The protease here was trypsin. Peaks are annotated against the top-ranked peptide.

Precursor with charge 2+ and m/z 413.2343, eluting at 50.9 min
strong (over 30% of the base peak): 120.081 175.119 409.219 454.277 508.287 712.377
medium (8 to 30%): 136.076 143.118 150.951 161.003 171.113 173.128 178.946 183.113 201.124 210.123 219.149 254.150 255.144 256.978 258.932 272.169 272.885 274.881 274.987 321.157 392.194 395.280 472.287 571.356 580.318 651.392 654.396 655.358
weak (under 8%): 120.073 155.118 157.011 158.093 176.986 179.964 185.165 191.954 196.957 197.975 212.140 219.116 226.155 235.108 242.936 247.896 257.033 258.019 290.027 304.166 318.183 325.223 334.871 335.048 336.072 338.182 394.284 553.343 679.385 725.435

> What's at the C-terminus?
Arginine, symbol R.

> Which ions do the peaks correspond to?
immonium F at 120.081 | immonium Y at 136.076 | a2 at 143.118 | y1-NH3 at 158.093 | b2 at 171.113 | y1 at 175.119 | int AY at 235.108 | int GFV at 304.166 | b3 at 318.183 | y2-NH3 at 321.157 | y2 at 338.182 | y3-NH3 at 392.194 | y3 at 409.219 | y4 at 508.287 | y5 at 655.358 | y6 at 712.377

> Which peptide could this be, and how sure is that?
LGFVAYR
Confidence: confident, 99%

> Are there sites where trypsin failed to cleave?
There are none.

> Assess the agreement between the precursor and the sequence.
The theoretical value, m/z 413.2345, yields a relative error of -0.5 ppm.

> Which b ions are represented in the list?
b2 and b3.